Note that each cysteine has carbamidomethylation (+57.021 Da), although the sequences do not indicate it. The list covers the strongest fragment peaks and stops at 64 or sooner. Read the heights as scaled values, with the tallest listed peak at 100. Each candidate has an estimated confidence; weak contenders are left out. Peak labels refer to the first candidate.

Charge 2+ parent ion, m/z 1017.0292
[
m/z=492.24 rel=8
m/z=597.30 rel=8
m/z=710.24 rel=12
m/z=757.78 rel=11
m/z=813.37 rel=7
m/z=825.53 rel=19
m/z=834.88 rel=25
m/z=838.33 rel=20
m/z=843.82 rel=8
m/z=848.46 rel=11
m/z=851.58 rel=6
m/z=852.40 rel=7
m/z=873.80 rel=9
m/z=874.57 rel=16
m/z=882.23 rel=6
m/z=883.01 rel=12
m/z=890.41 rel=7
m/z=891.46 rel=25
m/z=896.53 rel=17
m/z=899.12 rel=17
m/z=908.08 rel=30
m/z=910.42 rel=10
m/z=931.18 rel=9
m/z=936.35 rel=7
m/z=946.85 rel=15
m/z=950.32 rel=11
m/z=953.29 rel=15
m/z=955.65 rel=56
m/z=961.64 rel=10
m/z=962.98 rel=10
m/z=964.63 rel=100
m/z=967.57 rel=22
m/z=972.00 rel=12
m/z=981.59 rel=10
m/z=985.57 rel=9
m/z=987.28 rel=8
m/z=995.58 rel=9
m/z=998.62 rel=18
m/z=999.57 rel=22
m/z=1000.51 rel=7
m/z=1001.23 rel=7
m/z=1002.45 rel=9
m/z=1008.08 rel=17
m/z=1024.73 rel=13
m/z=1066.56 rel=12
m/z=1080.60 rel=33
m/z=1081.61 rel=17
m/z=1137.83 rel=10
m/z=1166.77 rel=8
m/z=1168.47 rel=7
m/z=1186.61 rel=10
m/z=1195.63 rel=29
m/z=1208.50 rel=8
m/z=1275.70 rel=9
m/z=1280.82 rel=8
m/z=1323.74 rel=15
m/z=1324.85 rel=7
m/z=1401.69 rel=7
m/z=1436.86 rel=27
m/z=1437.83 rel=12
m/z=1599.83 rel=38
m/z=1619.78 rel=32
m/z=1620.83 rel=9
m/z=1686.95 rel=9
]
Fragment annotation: 597.30 y5, 710.24 y6 +L, 838.33 y7 +Q, 1066.56 y9 +LD, 1208.50 y11 +AA, 1619.78 y15, 874.57 y16++ +K, 931.18 y17++ +L, 981.59 y18++ +T, 825.53 b8, 896.53 b9 +A, 967.57 b10 +A, 1080.60 b11 +L, 1195.63 b12 +D, 1323.74 b13 +Q, 1436.86 b14 +L, 1599.83 b15 +Y, 1686.95 b16 +S, 908.08 b17++ +Q, 964.63 b18++ +L, 936.35 y8-NH3, 955.65 b18-H2O++, 1008.08 p-H2O++, 1081.61 b11 M+1, 1324.85 b13 M+1, 1437.83 b14 M+1, 1620.83 y15 M+1
Likeliest peptide: ATLKPEGQAALDQLYSQLS (99%)
Modified residues: none
Precursor error: -1.9 ppm
Share of listed intensity explained: 59%
Protein match: Outer membrane protein A (ompA, P0A911)
Protein positions: 228-246
Measured neutral mass: 2032.044 Da
Peptide ends: one end was not made by the enzyme
Stretches of unproven order: P5-Q8

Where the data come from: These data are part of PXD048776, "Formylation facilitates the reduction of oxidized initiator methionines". The sample was taken from Escherichia coli. Proteolysis: trypsin. Note that fragmentation was by CID. The fragment scans are low resolution (about ±0.5 m/z).